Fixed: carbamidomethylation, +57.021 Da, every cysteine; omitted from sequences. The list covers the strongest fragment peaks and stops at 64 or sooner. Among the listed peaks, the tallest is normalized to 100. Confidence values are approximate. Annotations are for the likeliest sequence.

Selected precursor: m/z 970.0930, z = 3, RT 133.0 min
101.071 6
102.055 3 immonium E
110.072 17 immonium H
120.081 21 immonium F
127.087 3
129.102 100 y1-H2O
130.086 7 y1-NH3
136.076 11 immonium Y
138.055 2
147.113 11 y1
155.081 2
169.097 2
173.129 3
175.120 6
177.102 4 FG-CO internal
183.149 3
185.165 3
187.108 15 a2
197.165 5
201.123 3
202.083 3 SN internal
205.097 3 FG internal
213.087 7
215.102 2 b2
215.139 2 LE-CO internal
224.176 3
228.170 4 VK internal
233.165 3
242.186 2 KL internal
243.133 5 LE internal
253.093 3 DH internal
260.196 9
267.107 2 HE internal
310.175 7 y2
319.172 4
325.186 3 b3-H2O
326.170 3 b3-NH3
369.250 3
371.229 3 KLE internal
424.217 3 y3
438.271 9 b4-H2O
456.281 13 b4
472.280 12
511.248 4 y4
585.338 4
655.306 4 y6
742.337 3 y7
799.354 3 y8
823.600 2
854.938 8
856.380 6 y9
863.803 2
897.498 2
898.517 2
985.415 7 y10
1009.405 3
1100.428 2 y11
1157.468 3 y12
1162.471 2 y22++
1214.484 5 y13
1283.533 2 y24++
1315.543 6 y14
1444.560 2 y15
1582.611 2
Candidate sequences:
1. DVKLEFFGFEDHETGGDEGGSGSSNYK, probability 99%
Modifications: none; Formula: C126H178N32O48; Explained intensity: 74%; Protein: Wings apart-like protein homolog (WAPL, Q7Z5K2); Protein positions: 423-449; Precursor neutral mass: 2907.257 Da; Order not shown by the fragments: D1-V2, F6-H12, G22-S23

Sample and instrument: The biological source of the sample is Homo sapiens. Experimental condition: material: peripheral blood mononuclear cells; treatment: inflammatory stimulation; extract: nuclear proteins; method: Q Exactive LC-MS/MS. Cleaved with trypsin. Precursor fragmentation: HCD.